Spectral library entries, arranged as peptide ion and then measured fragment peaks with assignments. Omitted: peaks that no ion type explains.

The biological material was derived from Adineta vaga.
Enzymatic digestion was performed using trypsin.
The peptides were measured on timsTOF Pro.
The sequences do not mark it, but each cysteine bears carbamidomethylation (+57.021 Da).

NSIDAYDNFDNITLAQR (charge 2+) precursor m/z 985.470
[297.155,16%] = b3-H2O
[303.176,18%] = y2
[315.166,19%] = b3
[374.215,76%] = y3
[412.185,7%] = b4-H2O
[413.166,6%] = b4-NH3
[430.195,41%] = b4
[473.238,6%] = a5
[483.220,22%] = b5-H2O
[484.203,17%] = b5-NH3
[487.300,36%] = y4
[501.231,38%] = b5
[588.347,100%] = y5
[636.299,15%] = a6
[646.281,13%] = b6-H2O
[664.290,20%] = b6
[701.431,18%] = y6
[762.301,6%] = b7-NH3
[779.320,27%] = b7
[815.472,31%] = y7
[875.347,4%] = b8-H2O
[876.341,10%] = b8-NH3
[884.927,11%] = y15²⁺
[893.363,8%] = b8
[930.499,50%] = y8
[976.456,11%] = parent-H2O²⁺
[976.959,35%] = parent-NH3²⁺
[1023.407,7%] = b9-NH3
[1077.569,26%] = y9
[1191.608,23%] = y10
[1306.642,35%] = y11
[1365.565,9%] = b12-NH3
[1382.584,5%] = b12
[1452.677,4%] = y12-NH3
[1469.699,15%] = y12
[1470.706,19%] = y12 iso1
[1655.774,6%] = y14
Estimated probability: 0.99

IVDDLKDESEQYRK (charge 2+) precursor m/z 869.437
[328.187,21%] = b3
[443.214,79%] = b4
[594.340,35%] = y4
[639.328,14%] = y10-H2O²⁺
[648.328,53%] = y10²⁺
[648.836,73%] = y10²⁺ iso1
[705.849,46%] = y11²⁺
[706.348,79%] = y5-NH3
[723.378,26%] = y5
[763.362,85%] = y12²⁺
[796.384,46%] = b13²⁺
[796.888,49%] = b13²⁺ iso1
[799.420,22%] = b7
[812.891,35%] = y13²⁺
[860.438,18%] = parent-H2O²⁺
[860.934,53%] = parent-NH3²⁺
[939.456,100%] = y7
[1054.483,70%] = y8
[1182.576,51%] = y9
Estimated probability: 0.99